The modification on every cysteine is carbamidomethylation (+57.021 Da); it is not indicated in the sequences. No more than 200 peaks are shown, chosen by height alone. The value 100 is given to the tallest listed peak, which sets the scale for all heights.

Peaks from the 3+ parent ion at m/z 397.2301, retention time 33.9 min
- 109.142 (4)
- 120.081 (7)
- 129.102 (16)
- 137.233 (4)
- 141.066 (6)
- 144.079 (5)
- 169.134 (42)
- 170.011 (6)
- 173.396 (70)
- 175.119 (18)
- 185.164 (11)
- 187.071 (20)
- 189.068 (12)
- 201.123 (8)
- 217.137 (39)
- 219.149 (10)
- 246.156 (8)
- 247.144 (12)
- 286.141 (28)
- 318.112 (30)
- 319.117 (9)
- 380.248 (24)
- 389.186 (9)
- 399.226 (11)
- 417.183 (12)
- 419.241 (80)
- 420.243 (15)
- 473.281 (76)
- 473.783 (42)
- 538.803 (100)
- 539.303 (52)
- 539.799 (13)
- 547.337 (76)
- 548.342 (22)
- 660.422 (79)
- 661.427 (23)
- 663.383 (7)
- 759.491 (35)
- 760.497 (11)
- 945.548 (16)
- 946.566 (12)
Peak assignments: [(175.119, "y1 +R"), (419.241, "y3 +PF"), (547.337, "y4 +K"), (660.422, "y5 +I"), (759.491, "y6 +V"), (380.248, "y6++"), (945.548, "y8 +GE"), (473.281, "y8++"), (538.803, "y9++ +M"), (217.137, "a2"), (187.071, "int GE"), (189.068, "int MG"), (286.141, "int GEV"), (318.112, "int MGE"), (399.226, "int GEVI"), (417.183, "int MGEV"), (120.081, "imm F"), (319.117, "int MGE isotope"), (420.243, "y3 isotope"), (473.783, "y8++ isotope"), (539.303, "y9++ isotope"), (548.342, "y4 isotope"), (661.427, "y5 isotope"), (760.497, "y6 isotope")]
Proposed peptides: {"IMGEVIKPFR": 0.99}
PTMs: none
Elemental formula: C55H92N14O13S
Precursor mass error: -0.4 ppm
Matched intensity: 77%
Bond coverage: 7 of 9
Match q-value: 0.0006
Organism: Ferrimicrobium acidiphilum
Measured neutral mass: 1188.668 Da
Cleavage: one end was not made by the enzyme
Order not shown by the fragments: G3-E4, P8-F9

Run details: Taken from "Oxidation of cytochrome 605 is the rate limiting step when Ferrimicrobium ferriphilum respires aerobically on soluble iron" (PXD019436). Organism(s): Ferrimicrobium acidiphilum DSM 19497. Recorded for this sample: run type: fraction series; strain: DSM 19497; material: cells; fraction: basic reverse phase fraction 02. Digest: trypsin. Mass spectrometer: Orbitrap Fusion. Fragmentation method: HCD.